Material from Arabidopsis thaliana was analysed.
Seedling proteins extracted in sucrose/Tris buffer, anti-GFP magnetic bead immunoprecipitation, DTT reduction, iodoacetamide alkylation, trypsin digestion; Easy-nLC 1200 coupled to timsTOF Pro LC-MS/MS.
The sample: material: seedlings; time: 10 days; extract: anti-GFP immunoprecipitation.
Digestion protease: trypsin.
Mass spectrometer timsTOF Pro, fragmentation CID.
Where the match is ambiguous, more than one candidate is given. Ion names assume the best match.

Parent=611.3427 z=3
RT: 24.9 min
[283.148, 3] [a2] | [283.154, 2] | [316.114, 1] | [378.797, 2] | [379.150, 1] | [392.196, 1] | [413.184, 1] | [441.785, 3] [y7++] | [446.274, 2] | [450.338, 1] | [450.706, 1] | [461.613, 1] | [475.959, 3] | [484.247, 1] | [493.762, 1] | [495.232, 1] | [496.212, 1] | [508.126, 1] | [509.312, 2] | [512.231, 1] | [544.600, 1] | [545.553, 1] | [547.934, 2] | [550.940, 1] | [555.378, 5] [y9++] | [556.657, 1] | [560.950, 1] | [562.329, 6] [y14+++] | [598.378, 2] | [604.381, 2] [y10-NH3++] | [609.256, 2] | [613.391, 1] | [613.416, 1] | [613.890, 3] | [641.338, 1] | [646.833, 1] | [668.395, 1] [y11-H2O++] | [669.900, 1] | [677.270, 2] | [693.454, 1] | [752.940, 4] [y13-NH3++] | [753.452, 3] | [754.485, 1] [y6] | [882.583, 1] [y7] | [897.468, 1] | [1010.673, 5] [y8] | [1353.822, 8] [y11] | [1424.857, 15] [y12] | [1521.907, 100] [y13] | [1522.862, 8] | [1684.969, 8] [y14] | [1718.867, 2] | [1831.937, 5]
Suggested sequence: FYPAEDVKKPLVNRR (very strong)
PTMs: none; Monoisotopic mass: 1831.0105 Da; Error: -2.3 ppm; Share of listed intensity explained: 70%; Backbone bonds with an ion: 8 of 14; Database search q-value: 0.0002; Observed mass: 1831.006 Da; Order not shown by the fragments: E5-D6, P10-R15